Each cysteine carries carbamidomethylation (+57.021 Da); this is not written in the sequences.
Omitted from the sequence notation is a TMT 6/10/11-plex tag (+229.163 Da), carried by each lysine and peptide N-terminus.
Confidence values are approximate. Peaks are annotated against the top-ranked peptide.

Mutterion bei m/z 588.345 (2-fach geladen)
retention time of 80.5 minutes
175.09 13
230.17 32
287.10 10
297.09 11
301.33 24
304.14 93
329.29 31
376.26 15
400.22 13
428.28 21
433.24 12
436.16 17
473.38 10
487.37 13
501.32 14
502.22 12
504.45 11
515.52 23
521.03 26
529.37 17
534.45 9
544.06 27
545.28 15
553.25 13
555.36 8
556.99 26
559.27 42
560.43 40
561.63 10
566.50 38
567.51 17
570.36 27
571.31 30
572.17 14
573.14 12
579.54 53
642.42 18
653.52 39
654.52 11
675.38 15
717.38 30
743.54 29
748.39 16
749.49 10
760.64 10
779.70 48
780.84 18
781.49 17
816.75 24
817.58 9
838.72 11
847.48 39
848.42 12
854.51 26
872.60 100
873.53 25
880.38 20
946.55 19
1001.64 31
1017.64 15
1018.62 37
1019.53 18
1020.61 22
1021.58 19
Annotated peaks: y1 at 175.09, y2 at 304.14, y3 at 433.24, y6 at 748.39, y7 at 847.48, b1 at 329.29, b2 at 428.28, b3 at 529.37, b4 at 642.42, b5 at 743.54, b6 at 872.60, b7 at 1001.64, b6-H2O at 854.51, a1 at 301.33, a3 at 501.32, p-H2O 2+ at 579.54, y6 isotope at 749.49, y7 isotope at 848.42, b6 isotope at 873.53
Suggested sequence: VVTLTEER - 0.99
Modified residues: only the fixed ones
Explained intensity: 39%
Protein match: Cytochrome c oxidase subunit 4 isoform 2, mitochondrial (Cox4i2, Q91W29)
Residues: 133-140
Organism: Mus musculus
Order not shown by the fragments: none

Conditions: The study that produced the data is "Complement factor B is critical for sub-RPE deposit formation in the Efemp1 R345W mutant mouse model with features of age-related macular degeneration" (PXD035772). Material from Mus musculus was analysed. The digest was prepared with trypsin. Mass spectrometer Orbitrap Fusion Lumos, fragmentation CID. Fragment tolerance: 0.5 m/z.